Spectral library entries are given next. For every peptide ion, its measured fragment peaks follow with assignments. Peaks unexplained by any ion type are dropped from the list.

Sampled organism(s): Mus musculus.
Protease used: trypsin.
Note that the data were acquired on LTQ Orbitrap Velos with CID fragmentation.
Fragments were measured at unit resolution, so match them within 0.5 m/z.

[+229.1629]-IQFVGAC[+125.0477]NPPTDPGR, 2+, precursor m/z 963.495
ion 329.16: 100 y3
ion 471.38: 9 b2
ion 618.39: 10 b3
ion 717.51: 19 b4
ion 718.45: 7 b4 iso1
ion 739.38: 18 y7
ion 740.42: 11 y7 iso1
ion 774.46: 9 b5
ion 775.41: 6 b5 iso1
ion 845.38: 17 b6
ion 846.44: 6 b6 iso1
ion 1073.60: 8 b7
ion 1187.52: 35 b8
ion 1308.46: 9 y12
ion 1597.74: 95 b12
Match probability: 99%